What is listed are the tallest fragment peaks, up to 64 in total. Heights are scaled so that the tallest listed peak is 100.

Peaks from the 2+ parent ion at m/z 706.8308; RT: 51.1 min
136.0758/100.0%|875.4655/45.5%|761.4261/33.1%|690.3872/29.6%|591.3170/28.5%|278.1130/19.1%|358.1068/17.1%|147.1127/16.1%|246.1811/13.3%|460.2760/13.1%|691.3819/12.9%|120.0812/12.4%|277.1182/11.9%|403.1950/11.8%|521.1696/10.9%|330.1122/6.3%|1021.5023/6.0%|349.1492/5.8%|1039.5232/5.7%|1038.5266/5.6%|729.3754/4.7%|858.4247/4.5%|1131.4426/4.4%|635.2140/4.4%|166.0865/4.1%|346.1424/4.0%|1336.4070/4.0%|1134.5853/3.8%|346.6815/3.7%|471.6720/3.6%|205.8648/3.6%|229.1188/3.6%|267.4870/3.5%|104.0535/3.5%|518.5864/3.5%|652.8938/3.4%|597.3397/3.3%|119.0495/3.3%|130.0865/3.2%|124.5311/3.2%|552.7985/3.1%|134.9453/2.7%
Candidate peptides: {"C[Carbamidomethyl]DVYNAVMDVVK": "99%"}
Modified residues: carbamidomethylation on C1
Molecular formula: C60H97N15O20S2
Theoretical neutral mass: 1411.6476 Da
Precursor mass error: -0.4 ppm
From protein: FACT complex subunit SPT16 (SUPT16H, Q9Y5B9)
Position in protein: 323-334
Taxon: Homo sapiens
Annotated peaks: imm M 104.05 | y1-NH3 130.09 | imm Y 136.08 | y1 147.11 | y2 246.18 | int(YN) 278.11 | int(VMD) 346.14 | int(YNA) 349.15 | y4 460.28 | y5 591.32 | b5-NH3 635.21 | y6 690.39 | y7 761.43 | y8 875.47 | y9-NH3 1021.50 | y9 1038.53 | y9+i 1039.52

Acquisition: Source species: Homo sapiens. Sample conditions: run type: fraction series; strain: Hep3B; material: cells; health: hepatocellular carcinoma; method: Q Exactive, data-dependent LC-MS/MS; fraction: fraction 8. The fragmentation method was HCD.